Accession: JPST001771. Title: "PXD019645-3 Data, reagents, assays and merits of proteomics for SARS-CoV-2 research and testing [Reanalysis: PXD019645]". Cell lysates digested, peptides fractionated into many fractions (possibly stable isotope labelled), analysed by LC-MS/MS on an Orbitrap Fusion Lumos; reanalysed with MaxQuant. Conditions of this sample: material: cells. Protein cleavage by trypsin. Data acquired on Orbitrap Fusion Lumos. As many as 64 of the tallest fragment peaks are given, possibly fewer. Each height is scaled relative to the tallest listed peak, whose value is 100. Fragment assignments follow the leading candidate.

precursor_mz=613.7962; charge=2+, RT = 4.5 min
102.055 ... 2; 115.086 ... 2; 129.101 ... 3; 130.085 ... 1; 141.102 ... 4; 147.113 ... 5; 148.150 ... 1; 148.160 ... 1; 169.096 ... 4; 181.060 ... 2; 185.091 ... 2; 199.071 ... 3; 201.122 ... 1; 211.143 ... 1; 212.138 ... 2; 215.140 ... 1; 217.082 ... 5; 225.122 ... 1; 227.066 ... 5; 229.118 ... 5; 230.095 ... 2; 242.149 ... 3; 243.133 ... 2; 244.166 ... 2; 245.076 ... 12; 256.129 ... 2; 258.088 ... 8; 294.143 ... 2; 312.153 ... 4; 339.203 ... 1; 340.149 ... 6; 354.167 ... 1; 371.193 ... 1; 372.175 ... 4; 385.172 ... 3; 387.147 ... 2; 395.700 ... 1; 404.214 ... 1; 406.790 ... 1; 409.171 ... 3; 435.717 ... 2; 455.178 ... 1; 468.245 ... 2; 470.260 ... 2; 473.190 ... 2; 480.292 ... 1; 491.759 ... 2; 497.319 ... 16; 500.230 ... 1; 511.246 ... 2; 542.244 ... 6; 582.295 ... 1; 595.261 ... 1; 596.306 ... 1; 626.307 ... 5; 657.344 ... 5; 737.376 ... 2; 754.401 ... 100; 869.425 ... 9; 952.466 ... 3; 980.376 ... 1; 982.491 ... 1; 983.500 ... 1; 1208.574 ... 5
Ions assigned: 147.113: y1 | 244.166: y2 | 497.319: y4 | 657.344: y5 | 754.401: y6 | 869.425: y7 | 491.759: y8 2+ | 245.076: b2 | 473.190: b4 | 129.101: y1-H2O | 130.085: y1-NH3 | 480.292: y4-NH3 | 737.376: y6-NH3 | 227.066: b2-H2O | 340.149: b3-H2O | 455.178: b4-H2O | 102.055: a1 | 217.082: a2 | 201.122: internal DL-CO | 229.118: internal DL | 230.095: internal PC(+57.02)-CO | 258.088: internal PC(+57.02) | 511.246: internal PC(+57.02)PR
Putative peptide: EDLDPC(+57.02)PRPK (99%)
Mods: carbamidomethylation on C6 | Elemental formula: C51H83N15O18S | Share of listed intensity explained: 69% | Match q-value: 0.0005